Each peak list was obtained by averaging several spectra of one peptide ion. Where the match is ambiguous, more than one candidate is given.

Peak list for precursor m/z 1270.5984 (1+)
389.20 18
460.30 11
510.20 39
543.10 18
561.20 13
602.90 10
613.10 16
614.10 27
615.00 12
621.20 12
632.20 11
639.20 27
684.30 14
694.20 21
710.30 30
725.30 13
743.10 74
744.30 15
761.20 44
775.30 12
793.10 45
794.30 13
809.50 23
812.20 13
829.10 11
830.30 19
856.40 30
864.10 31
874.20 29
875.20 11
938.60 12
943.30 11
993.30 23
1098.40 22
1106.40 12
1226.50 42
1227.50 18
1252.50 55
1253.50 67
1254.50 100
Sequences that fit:
* TAC(+57.02)EVAEISYK (99%)
Modifications: carbamidomethylation on C3 | Elemental formula: C54H87N13O20S | Monoisotopic mass: 1269.5911 Da | Source protein: DNA-binding transcriptional dual regulator CRP (crp, P0ACJ8) | Location: 91-101 | Taxon: Escherichia coli | Residues the ladder does not order: T1-A2, C3-V5, S9-K11
Assignments:
mz,ion
510.20,y4
543.10,b5-18
561.20,b5
614.10,b6-18
615.00,b6-18 M+1
621.20,y5-18
632.20,b6
639.20,y5
710.30,y6
743.10,b7-18
761.20,b7
856.40,b8-18
874.20,b8
875.20,b8 M+1
943.30,b9-18
1098.40,y9
1106.40,b10-18
1252.50,p-18
1253.50,p-17

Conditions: Organism(s): Escherichia coli. Dissociation method: CID. Fragment tolerance: 0.5 m/z.